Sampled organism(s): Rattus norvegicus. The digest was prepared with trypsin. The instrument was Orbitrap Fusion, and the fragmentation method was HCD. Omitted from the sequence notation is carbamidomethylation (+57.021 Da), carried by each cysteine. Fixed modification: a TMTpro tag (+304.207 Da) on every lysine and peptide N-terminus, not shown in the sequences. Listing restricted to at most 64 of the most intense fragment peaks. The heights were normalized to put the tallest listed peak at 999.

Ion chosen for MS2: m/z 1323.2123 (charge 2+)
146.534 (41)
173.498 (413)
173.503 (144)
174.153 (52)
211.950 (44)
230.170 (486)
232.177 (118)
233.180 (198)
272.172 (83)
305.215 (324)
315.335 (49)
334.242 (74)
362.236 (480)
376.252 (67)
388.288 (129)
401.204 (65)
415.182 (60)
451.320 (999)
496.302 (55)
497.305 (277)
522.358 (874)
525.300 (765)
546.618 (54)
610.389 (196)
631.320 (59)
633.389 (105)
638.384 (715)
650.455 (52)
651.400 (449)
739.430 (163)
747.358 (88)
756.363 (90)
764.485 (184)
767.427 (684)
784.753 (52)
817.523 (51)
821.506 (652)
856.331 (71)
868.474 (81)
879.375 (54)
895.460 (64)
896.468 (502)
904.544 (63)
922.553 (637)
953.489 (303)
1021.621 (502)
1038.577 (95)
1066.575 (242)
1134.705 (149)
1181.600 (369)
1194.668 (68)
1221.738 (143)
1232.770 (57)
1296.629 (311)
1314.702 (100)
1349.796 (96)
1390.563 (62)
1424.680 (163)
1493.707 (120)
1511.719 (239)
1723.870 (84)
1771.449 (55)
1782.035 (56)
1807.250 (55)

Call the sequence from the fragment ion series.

The precursor m/z of 1323.2123 at charge 2+ translates to a neutral mass of 2644.410 Da.

From the C-terminus, the y series, with water plus one proton (19.018) as its origin:
y1 451.320: +432.302 = K(+304.21)
y2 522.358: +71.038 = A
y3 651.400: +129.042 = E
y4 764.485: +113.085 = L/I
y5 821.506: +57.021 = G
y6 922.553: +101.047 = T
y7 1021.621: +99.068 = V
y8 1134.705: +113.084 = L/I
y9 1221.738: +87.033 = S
y10 1349.796: +128.058 = Q
Delta (MH+ - last y): 1295.62 = an unassigned stretch

b-ion series, N-terminus onward, starting at 1.007 (a proton):
b1 362.236: +361.229 = G with the terminal +304.21
b2 525.300: +163.064 = Y
b3 638.384: +113.084 = L/I
b4 767.427: +129.043 = E
b5 896.468: +129.041 = E
b6 953.489: +57.021 = G
b7 1066.575: +113.086 = L/I
b8 1181.600: +115.025 = D
b9 1296.629: +115.029 = D
b10 1424.680: +128.051 = Q
b11 1511.719: +87.039 = S
b13 1723.870: +212.151 = a gap consistent with L/I + V

matched_peptide = GYLEEGLDDQSIVTGLEAK; calculated_mass = 2644.409 Da. The masses do not tell L from I, so that choice is not read from the ladders.

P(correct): 99%
Ions assigned: 305.215 (intact tag), 334.242 (a1), 362.236 (b1), 401.204 (internal-TGLE), 415.182 (internal-EGLD), 451.320 (y1), 497.305 (a2), 522.358 (y2), 525.300 (b2), 610.389 (a3), 633.389 (y3-H2O), 638.384 (b3), 651.400 (y3), 739.430 (a4), 764.485 (y4), 767.427 (b4), 821.506 (y5), 868.474 (a5), 896.468 (b5), 904.544 (y6-H2O), 922.553 (y6), 953.489 (b6), 1021.621 (y7), 1038.577 (a7), 1066.575 (b7), 1134.705 (y8), 1181.600 (b8), 1221.738 (y9), 1296.629 (b9), 1314.702 (precursor-NH3++), 1349.796 (y10), 1424.680 (b10), 1493.707 (b11-H2O), 1511.719 (b11), 1723.870 (b13)